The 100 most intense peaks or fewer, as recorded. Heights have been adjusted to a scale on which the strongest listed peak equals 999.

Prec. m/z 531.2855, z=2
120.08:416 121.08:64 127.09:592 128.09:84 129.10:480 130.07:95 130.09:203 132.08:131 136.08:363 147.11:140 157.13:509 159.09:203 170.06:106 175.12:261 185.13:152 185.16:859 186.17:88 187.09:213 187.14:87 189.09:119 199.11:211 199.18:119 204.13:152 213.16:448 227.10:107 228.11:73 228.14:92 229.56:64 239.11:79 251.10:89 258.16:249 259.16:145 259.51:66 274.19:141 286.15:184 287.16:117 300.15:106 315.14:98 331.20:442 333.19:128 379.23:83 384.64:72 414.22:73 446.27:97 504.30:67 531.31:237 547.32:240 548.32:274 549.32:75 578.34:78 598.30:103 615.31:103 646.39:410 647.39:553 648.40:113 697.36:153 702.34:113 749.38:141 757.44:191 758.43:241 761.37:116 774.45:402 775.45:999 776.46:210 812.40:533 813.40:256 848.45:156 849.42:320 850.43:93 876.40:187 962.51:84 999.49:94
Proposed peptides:
* VLFSPEDVR (firm)
Mods: none; Elemental formula: C48H76N12O15; Calculated monoisotopic mass: 1060.5553 Da; Precursor error: +1.1 ppm; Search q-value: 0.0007; Protein's organism: Mus musculus; Residues whose order the peaks leave open: P5-D7
Fragment annotation:
| m/z | ion |
|---|---|
| 120.08 | Imm-F |
| 121.08 | Imm-F+i |
| 175.12 | y1 |
| 185.16 | a2 |
| 186.17 | a2+i |
| 213.16 | b2 |
| 274.19 | y2 |
| 615.31 | y5 |
| 702.34 | y6 |
| 849.42 | y7 |
| 850.43 | y7+i |
| 962.51 | y8 |

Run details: The sample analysed here came from Mus musculus. The protease here was trypsin. Acquisition details: instrument Orbitrap Exploris 480, fragmentation HCD.